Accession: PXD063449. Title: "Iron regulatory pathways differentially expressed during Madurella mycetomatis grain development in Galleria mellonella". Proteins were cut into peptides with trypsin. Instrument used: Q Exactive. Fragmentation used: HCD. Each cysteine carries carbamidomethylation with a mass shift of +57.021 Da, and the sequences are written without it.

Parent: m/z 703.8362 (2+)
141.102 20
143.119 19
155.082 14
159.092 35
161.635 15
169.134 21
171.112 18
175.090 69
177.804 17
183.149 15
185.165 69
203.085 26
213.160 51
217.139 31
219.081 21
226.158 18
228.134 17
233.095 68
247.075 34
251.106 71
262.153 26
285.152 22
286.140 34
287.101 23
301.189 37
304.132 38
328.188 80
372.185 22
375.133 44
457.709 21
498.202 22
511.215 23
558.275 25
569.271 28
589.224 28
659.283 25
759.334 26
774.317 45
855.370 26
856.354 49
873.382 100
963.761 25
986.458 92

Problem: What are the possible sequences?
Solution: VLDMQDGNIVAMT [very high, 99%]

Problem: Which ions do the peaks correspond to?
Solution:
internal VA-28	143.12
internal VA	171.11
internal AM-28	175.09
a2	185.17
internal AM	203.09
b2	213.16
internal DM-28	219.08
internal NI	228.13
y2-18	233.10
internal DM	247.08
y2	251.11
y3-18	304.13
b3	328.19
internal DMQ	375.13
b5-18	569.27
b7	759.33
b8-18	855.37
b8-17	856.35
b8	873.38
b9	986.46

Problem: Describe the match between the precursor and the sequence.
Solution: m/z calculated: 703.8363. Resulting error: -0.2 ppm.

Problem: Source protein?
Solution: Woronin body major protein (MMYC01_210420, A0A175VPL2), residues 325 to 337.